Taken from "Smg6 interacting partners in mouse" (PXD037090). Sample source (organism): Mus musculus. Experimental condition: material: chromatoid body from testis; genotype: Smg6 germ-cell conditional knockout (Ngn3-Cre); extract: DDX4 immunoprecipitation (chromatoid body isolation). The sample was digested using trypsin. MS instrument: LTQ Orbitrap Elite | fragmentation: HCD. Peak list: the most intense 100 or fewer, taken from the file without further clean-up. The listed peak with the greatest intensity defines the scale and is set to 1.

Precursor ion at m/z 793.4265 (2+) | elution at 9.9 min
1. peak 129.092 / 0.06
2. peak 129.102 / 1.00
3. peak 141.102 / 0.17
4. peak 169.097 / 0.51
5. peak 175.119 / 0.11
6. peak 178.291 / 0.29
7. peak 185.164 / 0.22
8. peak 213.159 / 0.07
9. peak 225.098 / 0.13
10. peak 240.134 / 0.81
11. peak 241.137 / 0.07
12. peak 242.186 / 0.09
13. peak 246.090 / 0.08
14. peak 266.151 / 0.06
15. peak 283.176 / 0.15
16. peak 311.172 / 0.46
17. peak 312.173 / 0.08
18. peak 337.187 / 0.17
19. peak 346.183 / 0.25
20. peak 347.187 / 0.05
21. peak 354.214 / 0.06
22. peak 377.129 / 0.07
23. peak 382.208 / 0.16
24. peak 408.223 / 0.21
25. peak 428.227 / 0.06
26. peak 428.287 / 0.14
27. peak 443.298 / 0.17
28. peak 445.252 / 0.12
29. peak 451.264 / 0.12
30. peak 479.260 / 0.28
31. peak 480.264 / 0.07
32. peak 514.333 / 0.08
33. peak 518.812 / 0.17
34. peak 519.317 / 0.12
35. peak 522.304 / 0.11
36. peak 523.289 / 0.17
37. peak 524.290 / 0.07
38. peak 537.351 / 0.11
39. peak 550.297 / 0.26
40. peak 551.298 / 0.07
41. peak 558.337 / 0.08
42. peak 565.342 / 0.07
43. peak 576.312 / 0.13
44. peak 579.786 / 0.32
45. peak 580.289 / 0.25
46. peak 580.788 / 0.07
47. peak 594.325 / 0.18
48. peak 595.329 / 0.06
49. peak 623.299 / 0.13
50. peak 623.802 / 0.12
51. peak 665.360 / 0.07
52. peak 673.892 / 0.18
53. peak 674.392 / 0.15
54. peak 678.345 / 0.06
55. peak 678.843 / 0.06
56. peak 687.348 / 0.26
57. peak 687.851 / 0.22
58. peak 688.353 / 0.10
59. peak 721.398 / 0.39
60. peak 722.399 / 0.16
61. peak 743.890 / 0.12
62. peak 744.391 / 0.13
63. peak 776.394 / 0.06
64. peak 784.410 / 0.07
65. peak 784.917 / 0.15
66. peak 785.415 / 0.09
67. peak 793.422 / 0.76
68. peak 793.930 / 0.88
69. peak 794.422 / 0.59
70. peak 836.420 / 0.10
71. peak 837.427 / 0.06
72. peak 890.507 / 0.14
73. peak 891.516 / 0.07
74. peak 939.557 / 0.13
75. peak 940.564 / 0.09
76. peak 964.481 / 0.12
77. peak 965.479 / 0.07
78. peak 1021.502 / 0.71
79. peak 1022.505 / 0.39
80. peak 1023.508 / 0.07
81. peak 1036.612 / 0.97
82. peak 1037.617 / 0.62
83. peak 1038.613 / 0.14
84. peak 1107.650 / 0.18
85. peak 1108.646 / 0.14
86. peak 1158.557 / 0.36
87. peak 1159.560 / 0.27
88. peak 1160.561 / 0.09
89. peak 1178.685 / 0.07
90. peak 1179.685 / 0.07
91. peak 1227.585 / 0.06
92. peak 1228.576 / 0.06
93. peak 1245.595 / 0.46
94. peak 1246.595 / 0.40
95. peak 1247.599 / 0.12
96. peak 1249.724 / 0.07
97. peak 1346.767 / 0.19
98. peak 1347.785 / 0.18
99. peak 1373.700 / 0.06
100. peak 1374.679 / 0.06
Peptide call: VLKSHGQDYLVGNR (confidence 0.99)
Formula: C69H112N22O21
Monoisotopic mass: 1584.8372 Da
Share of listed intensity explained: 45%
Backbone bonds with an ion: 12 of 13
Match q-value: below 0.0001
Observed mass: 1584.838 Da
Fragment ions: 175.12 = y1, 185.16 = a2, 213.16 = b2, 346.18 = y3, 347.19 = y3 13C, 428.23 = y4-NH3, 428.29 = b4, 445.25 = y4, 537.35 = a5, 558.34 = y5, 565.34 = b5, 579.79 = y10 2+, 580.29 = y10 2+ 13C, 580.79 = y10 2+ 13C2, 623.30 = y11 2+, 623.80 = y11 2+ 13C, 678.35 = y12-H2O 2+, 678.84 = y12-NH3 2+, 687.35 = y12 2+, 687.85 = y12 2+ 13C, 688.35 = y12 2+ 13C2, 721.40 = y6, 722.40 = y6 13C, 743.89 = y13 2+, 744.39 = y13 2+ 13C, 784.41 = p-H2O 2+, 784.92 = p-NH3 2+, 785.42 = p-NH3 2+ 13C, 793.42 = p 2+, 793.93 = p 2+ 13C, 836.42 = y7, 837.43 = y7 13C, 964.48 = y8, 965.48 = y8 13C, 1021.50 = y9, 1022.51 = y9 13C, 1023.51 = y9 13C2, 1158.56 = y10, 1159.56 = y10 13C, 1160.56 = y10 13C2, 1227.59 = y11-H2O, 1228.58 = y11-NH3, 1245.60 = y11, 1246.60 = y11 13C, 1247.60 = y11 13C2, 1373.70 = y12